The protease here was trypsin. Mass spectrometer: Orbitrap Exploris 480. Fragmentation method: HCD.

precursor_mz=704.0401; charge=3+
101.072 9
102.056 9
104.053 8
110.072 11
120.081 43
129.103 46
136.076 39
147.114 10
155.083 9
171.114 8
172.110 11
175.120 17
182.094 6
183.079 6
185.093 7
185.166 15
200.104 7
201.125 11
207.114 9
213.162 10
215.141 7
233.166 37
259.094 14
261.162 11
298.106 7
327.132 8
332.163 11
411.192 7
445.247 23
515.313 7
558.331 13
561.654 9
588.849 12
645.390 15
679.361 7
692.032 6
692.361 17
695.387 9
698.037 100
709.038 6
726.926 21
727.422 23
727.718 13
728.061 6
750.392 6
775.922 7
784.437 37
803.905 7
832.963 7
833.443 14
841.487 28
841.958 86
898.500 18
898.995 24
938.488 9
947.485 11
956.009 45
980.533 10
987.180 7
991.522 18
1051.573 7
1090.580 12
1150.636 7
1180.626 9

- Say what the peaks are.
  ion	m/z
precursor-H2O^3	698.037
y13^2	841.958
y15^2	956.009
imm(F)	120.081
imm(Y)	136.076
y12^2	784.437
int LF-CO	233.166
y14^2 M+1	898.995
y11^2 M+1	727.422
y11^2	726.926
y14^2	898.500
y16^2	991.522
y1	175.120
y10^2	645.390
int EE	259.094
y13-NH3^2	833.443
y9^2	588.849
y15-NH3^2	947.485
a2	172.110
int LF	261.162
imm(E)	102.056
a1	101.072
y8^2	515.313
b2	200.104
b3-NH3	298.106
y12-NH3^2	775.922
b4-NH3	411.192
b2-NH3	183.079
b2-H2O	182.094

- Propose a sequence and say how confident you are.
  QADLDDYLFKLEEAKRR 99%

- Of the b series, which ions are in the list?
  b2.

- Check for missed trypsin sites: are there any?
  Yes, 3: after K10, K15 and R16.